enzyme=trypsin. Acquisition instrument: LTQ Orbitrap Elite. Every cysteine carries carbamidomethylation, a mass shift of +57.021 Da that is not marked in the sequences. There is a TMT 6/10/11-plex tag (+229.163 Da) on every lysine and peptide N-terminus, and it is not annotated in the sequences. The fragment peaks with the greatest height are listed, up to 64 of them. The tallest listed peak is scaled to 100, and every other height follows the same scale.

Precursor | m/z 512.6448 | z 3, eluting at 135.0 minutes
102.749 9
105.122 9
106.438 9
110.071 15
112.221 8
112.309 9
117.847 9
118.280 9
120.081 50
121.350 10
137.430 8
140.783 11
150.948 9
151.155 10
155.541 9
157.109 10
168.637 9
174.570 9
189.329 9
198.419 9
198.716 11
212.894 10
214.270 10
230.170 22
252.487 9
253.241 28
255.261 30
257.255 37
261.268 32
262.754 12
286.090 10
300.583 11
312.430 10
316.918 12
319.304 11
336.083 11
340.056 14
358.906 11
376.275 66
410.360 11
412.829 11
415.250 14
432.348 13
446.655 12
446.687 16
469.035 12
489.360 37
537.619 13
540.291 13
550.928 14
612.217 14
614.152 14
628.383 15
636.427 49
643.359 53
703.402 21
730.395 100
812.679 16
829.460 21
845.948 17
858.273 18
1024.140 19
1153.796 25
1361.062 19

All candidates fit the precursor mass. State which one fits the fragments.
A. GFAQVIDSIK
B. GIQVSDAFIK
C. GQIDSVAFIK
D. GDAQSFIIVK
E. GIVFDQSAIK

Choice C (GQIDSVAFIK). How many b and y ions does each candidate match? 2 for A, 4 for B, 7 for C, 1 for D and 2 for E.

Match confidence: 0.99
Peaks accounted for: 120.081 -> Imm-F; 230.170 -> whole tag; 376.275 -> y1+; 415.250 -> b2+; 489.360 -> y2+; 636.427 -> y3+; 643.359 -> b4+; 730.395 -> b5+; 829.460 -> b6+